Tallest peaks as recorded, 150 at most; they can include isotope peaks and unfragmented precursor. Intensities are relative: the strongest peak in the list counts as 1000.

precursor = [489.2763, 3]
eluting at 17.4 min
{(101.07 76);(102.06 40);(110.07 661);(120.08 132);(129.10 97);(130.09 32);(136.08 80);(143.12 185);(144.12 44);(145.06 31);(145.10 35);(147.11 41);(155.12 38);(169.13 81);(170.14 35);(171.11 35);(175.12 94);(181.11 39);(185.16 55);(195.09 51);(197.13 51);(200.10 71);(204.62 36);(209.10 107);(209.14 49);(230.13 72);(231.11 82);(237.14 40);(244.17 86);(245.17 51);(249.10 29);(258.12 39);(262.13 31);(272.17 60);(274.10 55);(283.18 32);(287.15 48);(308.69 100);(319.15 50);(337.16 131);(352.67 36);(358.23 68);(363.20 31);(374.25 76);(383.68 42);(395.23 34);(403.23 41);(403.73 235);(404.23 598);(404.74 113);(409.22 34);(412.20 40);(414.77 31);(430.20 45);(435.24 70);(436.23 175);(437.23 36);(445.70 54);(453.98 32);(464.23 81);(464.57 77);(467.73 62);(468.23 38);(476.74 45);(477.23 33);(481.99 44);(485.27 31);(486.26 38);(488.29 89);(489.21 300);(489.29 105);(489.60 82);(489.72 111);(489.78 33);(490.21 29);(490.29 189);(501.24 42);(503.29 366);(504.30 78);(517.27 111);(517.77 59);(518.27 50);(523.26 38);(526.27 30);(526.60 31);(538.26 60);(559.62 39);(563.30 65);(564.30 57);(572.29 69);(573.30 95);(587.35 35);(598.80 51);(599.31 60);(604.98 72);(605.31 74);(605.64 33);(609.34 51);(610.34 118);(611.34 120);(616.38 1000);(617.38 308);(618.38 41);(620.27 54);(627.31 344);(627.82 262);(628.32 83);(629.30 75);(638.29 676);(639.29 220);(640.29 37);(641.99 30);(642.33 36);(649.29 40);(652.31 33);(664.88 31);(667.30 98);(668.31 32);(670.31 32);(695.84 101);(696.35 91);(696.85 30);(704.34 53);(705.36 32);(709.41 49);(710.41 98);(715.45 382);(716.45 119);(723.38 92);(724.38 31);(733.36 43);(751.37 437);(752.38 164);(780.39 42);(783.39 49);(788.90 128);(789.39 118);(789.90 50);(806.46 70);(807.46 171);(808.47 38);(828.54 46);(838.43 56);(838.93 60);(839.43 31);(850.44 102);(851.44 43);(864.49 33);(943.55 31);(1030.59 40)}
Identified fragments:
mz,ion
147.11,y1+
374.25,y3+
503.29,y4+
616.38,y5+
308.69,y5++
715.45,y6+
358.23,y6++
414.77,y7++
943.55,y8+
1030.59,y9+
664.88,y12++
209.10,b2+
337.16,b3+
436.23,b4+
523.26,b5+
262.13,b5++
638.29,b6+
751.37,b7+
850.44,b8+
129.10,y1-H2O+
130.09,y1-NH3+
486.26,y4-NH3+
319.15,b3-H2O+
733.36,b7-H2O+
181.11,a2+
723.38,a7+
200.10,AQ internal
101.07,immonium Q
102.06,immonium E
110.07,immonium H
437.23,b4+ iso1
504.30,y4+ iso1
617.38,y5+ iso1
639.29,b6+ iso1
640.29,b6+ iso2
716.45,y6+ iso1
724.38,a7+ iso1
752.38,b7+ iso1
851.44,b8+ iso1
Peptide: HAQVSDLVIERAK 99%
PTMs: none | Chemical formula: C63H108N20O20 | Precursor error: +1.5 ppm | Explained intensity: 43% | Backbone bonds with an ion: 11 of 12 | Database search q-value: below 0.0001 | Source protein: Transcription termination factor Rho (rho, B2UR37) | Position in protein: 296-308 | Organism: Akkermansia muciniphila | Neutral mass: 1464.807 Da | Order taken from the database: R11-A12

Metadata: Sample source (organism): Akkermansia muciniphila ATCC BAA-835. Protein cleavage by trypsin. For these measurements the instrument was Orbitrap Exploris 480 and fragmentation was done by HCD.